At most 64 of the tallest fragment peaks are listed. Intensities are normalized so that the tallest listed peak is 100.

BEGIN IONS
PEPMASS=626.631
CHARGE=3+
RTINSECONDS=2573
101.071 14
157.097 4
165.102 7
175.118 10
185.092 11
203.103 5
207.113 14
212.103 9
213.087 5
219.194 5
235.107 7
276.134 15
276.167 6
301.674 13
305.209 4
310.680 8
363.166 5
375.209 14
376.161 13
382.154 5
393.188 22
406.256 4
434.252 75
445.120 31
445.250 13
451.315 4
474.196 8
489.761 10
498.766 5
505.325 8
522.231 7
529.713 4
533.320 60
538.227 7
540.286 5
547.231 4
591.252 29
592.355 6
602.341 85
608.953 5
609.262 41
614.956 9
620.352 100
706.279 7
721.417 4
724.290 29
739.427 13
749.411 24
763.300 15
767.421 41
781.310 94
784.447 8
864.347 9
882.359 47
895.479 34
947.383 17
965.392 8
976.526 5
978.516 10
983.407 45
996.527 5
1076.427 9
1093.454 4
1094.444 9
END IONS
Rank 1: [iTRAQ8plex]-EVSFQTTGDSEW[Dioxidation]R (0.85); alternatively another sequence or form (0.15)
Calculated mass: 1876.8746 Da
Bond coverage: 12 of 12
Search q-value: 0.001
Source protein: Complement component 1 Q subcomponent-binding protein, mitochondrial (C1qbp, O35796)
Position in protein: 205-217
Measured neutral mass: 1876.871 Da
Fragment ions:
Imm-Q: 101.071
y1: 175.118
TT-H2O internal: 185.092
TT internal: 203.103
SF-CO internal: 207.113
SF internal: 235.107
FQ internal: 276.134
cleaved tag: 305.209
SFQ internal: 363.166
y2-NH3: 376.161
y6-H2O++: 382.154
y2: 393.188
a1: 406.256
b1: 434.252
a2: 505.325
y3: 522.231
b2: 533.320
y9-H2O++: 547.231
y4-H2O: 591.252
a3: 592.355
b3-H2O: 602.341
y4: 609.262
b3: 620.352
y5-H2O: 706.279
y5: 724.290
a4: 739.427
b4-H2O: 749.411
y6-H2O: 763.300
b4: 767.421
y6: 781.310
y7-H2O: 864.347
y7: 882.359
b5: 895.479
y8-H2O: 965.392
b6-H2O: 978.516
y8: 983.407
b6: 996.527
y9-H2O: 1093.454
y9-NH3: 1094.444

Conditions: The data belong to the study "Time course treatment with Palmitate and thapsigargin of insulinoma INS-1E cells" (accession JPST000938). The sample was obtained from Rattus rattus. The sample: material: INS-1E insulinoma cells; strain: INS-1E. For digestion, trypsin was used. The instrument in this experiment was LTQ Orbitrap Velos; ions were fragmented by HCD.